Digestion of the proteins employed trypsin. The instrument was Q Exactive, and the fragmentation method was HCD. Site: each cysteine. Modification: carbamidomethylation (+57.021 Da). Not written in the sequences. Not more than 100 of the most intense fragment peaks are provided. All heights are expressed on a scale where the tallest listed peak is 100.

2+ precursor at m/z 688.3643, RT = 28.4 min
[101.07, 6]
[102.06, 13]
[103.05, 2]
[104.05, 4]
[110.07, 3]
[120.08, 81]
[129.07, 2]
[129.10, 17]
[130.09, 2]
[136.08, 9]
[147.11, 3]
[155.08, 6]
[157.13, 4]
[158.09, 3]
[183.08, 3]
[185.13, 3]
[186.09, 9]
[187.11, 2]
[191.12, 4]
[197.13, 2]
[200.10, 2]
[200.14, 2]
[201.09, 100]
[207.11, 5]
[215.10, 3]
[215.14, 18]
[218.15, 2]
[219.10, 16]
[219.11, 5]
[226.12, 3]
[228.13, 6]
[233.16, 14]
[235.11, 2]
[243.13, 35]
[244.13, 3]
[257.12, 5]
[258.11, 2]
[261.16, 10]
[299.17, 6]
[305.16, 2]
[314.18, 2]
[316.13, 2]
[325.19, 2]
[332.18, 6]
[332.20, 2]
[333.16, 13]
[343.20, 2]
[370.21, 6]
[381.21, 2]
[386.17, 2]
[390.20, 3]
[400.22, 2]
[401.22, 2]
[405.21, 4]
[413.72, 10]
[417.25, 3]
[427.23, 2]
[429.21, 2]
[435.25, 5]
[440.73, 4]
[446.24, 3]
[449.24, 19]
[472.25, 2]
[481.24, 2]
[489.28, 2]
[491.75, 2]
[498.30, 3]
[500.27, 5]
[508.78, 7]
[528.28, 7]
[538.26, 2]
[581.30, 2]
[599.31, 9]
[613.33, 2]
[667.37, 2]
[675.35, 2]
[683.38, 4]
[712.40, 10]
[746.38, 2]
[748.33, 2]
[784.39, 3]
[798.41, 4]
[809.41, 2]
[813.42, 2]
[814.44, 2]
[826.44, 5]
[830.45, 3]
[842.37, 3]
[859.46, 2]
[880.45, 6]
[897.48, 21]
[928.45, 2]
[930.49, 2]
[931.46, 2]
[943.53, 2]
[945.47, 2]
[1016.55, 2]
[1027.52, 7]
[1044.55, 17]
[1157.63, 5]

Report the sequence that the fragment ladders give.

Charge 2+ and m/z 688.3643 put the neutral mass of the precursor at 1374.714 Da.

b ladder, read from the N-terminal end, beginning with a proton (1.007):
b2 215.10: +214.09 = tentatively D + V, order unknown
b3 343.20: +128.10 = K
b4 400.22: +57.02 = G
b5 528.28: +128.06 = Q
b6 599.31: +71.03 = A
b7 712.40: +113.09 = L/I
b8 826.44: +114.04 = N
b9 897.48: +71.04 = A
b10 1044.55: +147.07 = F
b11 1157.63: +113.08 = L/I
MH+ - H2O - last b ion: 200.08 = tentatively A + E, order unknown

What the steps support is [gap 214.09]KGQALNAFL[gap 200.08]; they leave the rest open. Any L could be I.

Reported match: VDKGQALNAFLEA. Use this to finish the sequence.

- VD: calculated 214.095, observed 214.09
- EA: calculated 200.080, observed 200.08
Its calculated mass is 1374.714 Da, and the precursor gives 1374.714.

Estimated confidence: very strong, 99%
Fragment matches: 101.07 imm Q | 102.06 imm E | 120.08 imm F | 157.13 internal AL-CO | 158.09 internal GQ-CO | 185.13 internal AL | 186.09 internal GQ | 187.11 a2 | 191.12 internal AF-CO | 200.10 internal QA | 200.14 internal LN-CO | 201.09 y2-H2O | 215.10 b2 | 215.14 internal LE-CO | 219.10 y2 | 219.11 internal AF | 228.13 internal LN | 233.16 internal FL-CO | 243.13 internal LE | 244.13 internal DK | 257.12 internal GQA | 261.16 internal FL | 299.17 internal ALN | 314.18 internal KGQ | 325.19 b3-H2O | 332.18 y3 | 332.20 internal AFL | 333.16 internal NAF | 343.20 b3 | 370.21 internal GQAL | 390.20 internal FLE | 400.22 b4 | 405.21 b8-NH3 2+ | 413.72 b8 2+ | 427.23 internal QALN | 429.21 internal DKGQ | 440.73 b9-NH3 2+ | 446.24 internal LNAF | 449.24 b9 2+ | 528.28 b5 | 581.30 b6-H2O | 599.31 b6 | 712.40 b7 | 809.41 b8-NH3 | 826.44 b8 | 880.45 b9-NH3 | 897.48 b9 | 1016.55 a10 | 1027.52 b10-NH3 | 1044.55 b10 | 1157.63 b11